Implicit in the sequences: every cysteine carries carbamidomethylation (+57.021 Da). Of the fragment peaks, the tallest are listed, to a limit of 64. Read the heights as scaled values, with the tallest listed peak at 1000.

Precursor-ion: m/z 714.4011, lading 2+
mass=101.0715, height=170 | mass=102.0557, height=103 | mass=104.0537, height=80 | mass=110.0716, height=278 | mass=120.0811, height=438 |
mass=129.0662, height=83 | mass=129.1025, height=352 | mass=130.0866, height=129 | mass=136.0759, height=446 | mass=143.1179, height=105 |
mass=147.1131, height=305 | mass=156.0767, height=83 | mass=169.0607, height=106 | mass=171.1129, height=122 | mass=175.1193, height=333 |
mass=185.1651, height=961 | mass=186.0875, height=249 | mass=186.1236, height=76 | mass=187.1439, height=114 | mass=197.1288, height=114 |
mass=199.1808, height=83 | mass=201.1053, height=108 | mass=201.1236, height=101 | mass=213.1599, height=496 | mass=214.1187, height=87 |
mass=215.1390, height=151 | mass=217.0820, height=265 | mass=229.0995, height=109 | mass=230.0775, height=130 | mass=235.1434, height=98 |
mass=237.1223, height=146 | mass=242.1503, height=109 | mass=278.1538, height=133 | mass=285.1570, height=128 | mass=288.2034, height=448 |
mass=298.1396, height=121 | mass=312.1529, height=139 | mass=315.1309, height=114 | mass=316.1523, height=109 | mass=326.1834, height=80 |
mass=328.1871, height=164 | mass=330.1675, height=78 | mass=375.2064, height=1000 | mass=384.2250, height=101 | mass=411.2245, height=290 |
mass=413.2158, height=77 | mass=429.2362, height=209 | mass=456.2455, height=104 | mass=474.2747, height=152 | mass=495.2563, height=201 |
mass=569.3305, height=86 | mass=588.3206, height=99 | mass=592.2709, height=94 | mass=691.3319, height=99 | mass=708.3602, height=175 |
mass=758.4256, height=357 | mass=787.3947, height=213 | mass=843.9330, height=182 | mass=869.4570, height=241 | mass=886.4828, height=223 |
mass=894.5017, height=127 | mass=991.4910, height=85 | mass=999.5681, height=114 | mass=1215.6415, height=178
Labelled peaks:
- 147.1131: y1 +K
- 278.1538: y2 +M
- 375.2064: y3 +P
- 474.2747: y4 +V
- 588.3206: y5 +N
- 758.4256: y7 +GL
- 886.4828: y8 +Q
- 999.5681: y9 +I
- 1215.6415: y11 +DT
- 213.1599: b2 +IV
- 328.1871: b3 +D
- 429.2362: b4 +T
- 129.1025: y1-H2O
- 130.0866: y1-NH3
- 869.4570: y8-NH3
- 411.2245: b4-H2O
- 185.1651: a2
- 143.1179: internal GL-CO
- 171.1129: internal GL
- 186.0875: internal QG
- 186.1236: internal NV-CO
- 187.1439: internal TI-CO
- 197.1288: internal VP
- 201.1053: internal PM-CO
- 214.1187: internal NV
- 215.1390: internal TI
- 217.0820: internal DT
- 229.0995: internal PM
- 242.1503: internal IQ
- 285.1570: internal GLN
- 298.1396: internal VDT-H2O
- 316.1523: internal VDT
- 330.1675: internal DTI
- 384.2250: internal GLNV
- 413.2158: internal QGLN
- 101.0715: Imm-Q
- 104.0537: Imm-M
Match: IVDTIQGLNVPMK - almost certain
Molecular formula: C63H110N16O19S
Precursor mass error: +1.6 ppm
Source protein: Nuclear pore complex protein Nup214 (Nup214, Q80U93)
Organism: Mus musculus

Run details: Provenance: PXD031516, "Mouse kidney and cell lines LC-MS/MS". Derived from Mus musculus. Peptides were produced with trypsin as the protease. Method used for fragmentation: HCD.